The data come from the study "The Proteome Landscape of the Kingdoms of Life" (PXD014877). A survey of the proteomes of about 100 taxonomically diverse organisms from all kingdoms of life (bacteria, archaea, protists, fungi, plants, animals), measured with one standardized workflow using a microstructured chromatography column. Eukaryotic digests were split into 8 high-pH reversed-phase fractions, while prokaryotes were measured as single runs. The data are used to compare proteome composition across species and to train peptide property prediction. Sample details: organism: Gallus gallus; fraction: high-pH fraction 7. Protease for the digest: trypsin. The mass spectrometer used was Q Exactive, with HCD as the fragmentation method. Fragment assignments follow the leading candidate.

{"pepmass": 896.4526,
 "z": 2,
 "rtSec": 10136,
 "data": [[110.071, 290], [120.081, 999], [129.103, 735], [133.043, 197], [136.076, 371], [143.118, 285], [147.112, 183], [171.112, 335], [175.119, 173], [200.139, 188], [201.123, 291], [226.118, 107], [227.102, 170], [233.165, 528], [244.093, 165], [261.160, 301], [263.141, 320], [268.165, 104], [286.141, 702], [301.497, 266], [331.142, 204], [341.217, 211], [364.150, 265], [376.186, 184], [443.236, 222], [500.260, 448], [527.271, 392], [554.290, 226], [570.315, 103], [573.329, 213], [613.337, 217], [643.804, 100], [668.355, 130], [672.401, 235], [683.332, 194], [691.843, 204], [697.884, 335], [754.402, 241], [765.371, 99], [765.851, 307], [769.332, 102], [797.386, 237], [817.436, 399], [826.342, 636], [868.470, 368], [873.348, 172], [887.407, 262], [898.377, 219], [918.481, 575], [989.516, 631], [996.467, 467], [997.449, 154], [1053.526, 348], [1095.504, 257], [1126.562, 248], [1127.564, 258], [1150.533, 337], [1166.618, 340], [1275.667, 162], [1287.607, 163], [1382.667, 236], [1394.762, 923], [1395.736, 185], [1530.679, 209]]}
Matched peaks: 120.081 -> immonium F, 200.139 -> b(2), 263.141 -> y(2), 527.271 -> b(10)++, 554.290 -> b(5), 683.332 -> b(13)-NH3++, 691.843 -> b(13)++, 754.402 -> b(7), 765.371 -> b(14)++, 1053.526 -> b(10), 1166.618 -> b(11), 1382.667 -> b(13)
Proposed peptides:
1. KAPQESLNQGITDFLM: moderate, 80%
Neutral mass: 1790.891 Da